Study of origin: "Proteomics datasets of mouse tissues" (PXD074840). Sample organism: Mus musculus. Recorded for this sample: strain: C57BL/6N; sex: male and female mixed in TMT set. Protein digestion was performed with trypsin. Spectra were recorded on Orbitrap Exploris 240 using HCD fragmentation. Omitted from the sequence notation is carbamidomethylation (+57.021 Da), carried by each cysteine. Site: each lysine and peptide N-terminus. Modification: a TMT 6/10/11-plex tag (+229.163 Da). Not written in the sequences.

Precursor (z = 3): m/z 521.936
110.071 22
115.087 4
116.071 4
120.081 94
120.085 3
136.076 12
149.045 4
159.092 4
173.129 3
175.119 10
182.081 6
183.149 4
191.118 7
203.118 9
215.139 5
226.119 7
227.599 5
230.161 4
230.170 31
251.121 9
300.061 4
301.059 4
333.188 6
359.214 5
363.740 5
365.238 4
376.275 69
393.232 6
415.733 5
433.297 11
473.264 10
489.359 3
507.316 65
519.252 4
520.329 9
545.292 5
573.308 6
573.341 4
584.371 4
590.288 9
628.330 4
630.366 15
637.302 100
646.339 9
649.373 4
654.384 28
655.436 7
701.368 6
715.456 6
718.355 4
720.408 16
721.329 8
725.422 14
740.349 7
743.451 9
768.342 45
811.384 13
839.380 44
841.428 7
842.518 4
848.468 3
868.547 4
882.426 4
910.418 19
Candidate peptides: {"YEDMAAFMK": "confident"}
PTMs: only the fixed ones | Calculated monoisotopic mass: 1562.7879 Da | Bond coverage: 7 of 8 | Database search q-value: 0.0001 | Source protein: 14-3-3 protein sigma (Sfn, O70456) | Location: 19-27 | Taxon: Mus musculus | Precursor neutral mass: 1562.786 Da
Annotated peaks: 120.081 F immonium, 136.076 Y immonium, 230.170 tag ion, 365.238 a1, 376.275 y1, 393.232 b1, 507.316 y2, 637.302 b3, 654.384 y3, 725.422 y4, 740.349 a4, 768.342 b4, 811.384 a5, 839.380 b5, 882.426 a6, 910.418 b6
Looks chimeric with: TIEGIVMAADSAR (3+), giving 175.119 y1, 333.188 y3, 519.252 y5, 573.341 b3, 590.288 y6, 630.366 b4, 721.329 y7, 743.451 b5, 842.518 b6